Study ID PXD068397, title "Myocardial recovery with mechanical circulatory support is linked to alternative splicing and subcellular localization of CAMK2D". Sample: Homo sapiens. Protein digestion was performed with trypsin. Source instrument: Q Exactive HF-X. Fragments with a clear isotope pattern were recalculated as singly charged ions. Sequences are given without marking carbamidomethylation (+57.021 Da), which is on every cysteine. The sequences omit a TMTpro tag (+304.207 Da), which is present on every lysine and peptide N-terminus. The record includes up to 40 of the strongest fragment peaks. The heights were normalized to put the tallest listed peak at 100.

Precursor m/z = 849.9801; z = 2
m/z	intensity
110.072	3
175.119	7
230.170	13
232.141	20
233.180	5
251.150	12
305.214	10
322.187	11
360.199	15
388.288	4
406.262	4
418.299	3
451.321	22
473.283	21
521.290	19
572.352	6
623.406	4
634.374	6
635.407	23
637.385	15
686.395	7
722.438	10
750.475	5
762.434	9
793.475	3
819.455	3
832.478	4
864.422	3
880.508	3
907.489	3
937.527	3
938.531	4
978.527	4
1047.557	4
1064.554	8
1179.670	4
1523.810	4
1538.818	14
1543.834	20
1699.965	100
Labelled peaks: y3 = 635.407, y1 = 451.321, b2 = 521.290, intact tag = 305.214, y4 = 722.438, b4 = 762.434, b8 = 1064.554, b3 = 634.374, y7 M+1 = 938.531, b1 = 406.262, y5 = 793.475, y6 = 880.508, y7 = 937.527, b5 = 819.455
Peptide call: TDLQGSASPSK
Conf.: almost certain
Calculated mass: 1697.9445 Da
Precursor error: +0.7 ppm
Protein: Phosphofurin acidic cluster sorting protein 1 (PACS1, Q6VY07)
Protein positions: 488-498
Taxon: Homo sapiens
Order taken from the database: P9-S10